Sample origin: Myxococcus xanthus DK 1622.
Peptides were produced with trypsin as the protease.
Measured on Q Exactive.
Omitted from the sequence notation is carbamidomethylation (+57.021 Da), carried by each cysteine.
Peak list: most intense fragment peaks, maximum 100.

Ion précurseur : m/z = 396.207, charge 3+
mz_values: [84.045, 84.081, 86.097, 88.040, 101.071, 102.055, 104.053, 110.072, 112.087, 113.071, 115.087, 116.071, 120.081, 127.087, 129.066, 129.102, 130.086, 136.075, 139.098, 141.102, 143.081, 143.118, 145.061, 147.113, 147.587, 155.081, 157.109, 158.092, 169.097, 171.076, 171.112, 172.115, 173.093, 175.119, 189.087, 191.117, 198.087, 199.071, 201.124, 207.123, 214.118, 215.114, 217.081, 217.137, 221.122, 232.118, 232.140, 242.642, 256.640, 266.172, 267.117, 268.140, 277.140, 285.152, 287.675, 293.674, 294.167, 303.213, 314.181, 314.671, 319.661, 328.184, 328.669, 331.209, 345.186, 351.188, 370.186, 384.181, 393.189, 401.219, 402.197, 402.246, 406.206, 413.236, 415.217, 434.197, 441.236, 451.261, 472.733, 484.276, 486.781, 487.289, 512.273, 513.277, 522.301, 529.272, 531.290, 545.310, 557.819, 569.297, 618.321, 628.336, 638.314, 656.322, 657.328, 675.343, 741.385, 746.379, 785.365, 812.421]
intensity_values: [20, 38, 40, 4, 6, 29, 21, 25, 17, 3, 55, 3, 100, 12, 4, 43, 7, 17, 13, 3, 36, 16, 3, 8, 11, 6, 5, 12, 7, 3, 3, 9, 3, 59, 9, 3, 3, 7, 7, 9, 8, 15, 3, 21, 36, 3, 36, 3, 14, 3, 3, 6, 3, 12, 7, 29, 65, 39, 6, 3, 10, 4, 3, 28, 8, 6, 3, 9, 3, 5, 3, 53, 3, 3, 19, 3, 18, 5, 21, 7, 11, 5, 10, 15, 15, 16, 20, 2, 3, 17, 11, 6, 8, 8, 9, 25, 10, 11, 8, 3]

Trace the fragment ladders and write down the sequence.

From precursor m/z 396.207 and charge 3+, the neutral mass comes to 1185.599 Da.

y ions in order from the C-terminus, measured from water plus a proton (19.018):
y1 175.119: +156.101 = R
y2 232.140: +57.021 = G
y3 331.209: +99.069 = V
y4 402.246: +71.037 = A
y5 531.290: +129.044 = E
y6 618.321: +87.031 = S
y7 675.343: +57.022 = G
y8 746.379: +71.036 = A
Between the last y ion and the whole peptide (MH+): 440.23 = an unread stretch

Stepping through the b ions from the N-terminus, beginning from a proton (1.007):
b2 294.167: +293.160 = a gap that fits H + R (order open)
b3 441.236: +147.069 = F
b4 512.273: +71.037 = A
b5 569.297: +57.024 = G
b6 656.322: +87.025 = S
b7 785.365: +129.043 = E

Partial sequence: (293.160 Da)FAGSEAVGR.

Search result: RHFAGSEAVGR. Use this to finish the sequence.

RH weighs 293.160, for the gap of 293.160.
Its calculated mass is 1185.600 Da, and the precursor gives 1185.599.

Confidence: 99%
Annotation: y1 175.119; y2 232.140; y3 331.209; y4 402.246; y5 531.290; y6 618.321; y7 675.343; y8 746.379; b2 294.167; b2(2+) 147.587; b3 441.236; b3(2+) 221.122; b4 512.273; b4(2+) 256.640; b5 569.297; b5(2+) 285.152; b6 656.322; b6(2+) 328.669; b7 785.365; b7(2+) 393.189; y1-18 157.109; y1-17 158.092; y2-17 215.114; y3-17 314.181; y5-18 513.277; y7-18 657.328; b2-17 277.140; b6-18 638.314; b6-18(2+) 319.661; b7-18(2+) 384.181; a2 266.172; a3 413.236; a4 484.276; a6 628.336; int(AG-28) 101.071; int(AG) 129.066; int(AV-28) 143.118; int(GS) 145.061; int(AV) 171.112; int(SE-28) 189.087; int(SE-18) 199.071; int(SE) 217.081; immonium E-18 84.045; immonium E 102.055; immonium H 110.072; immonium R-17 112.087; immonium F 120.081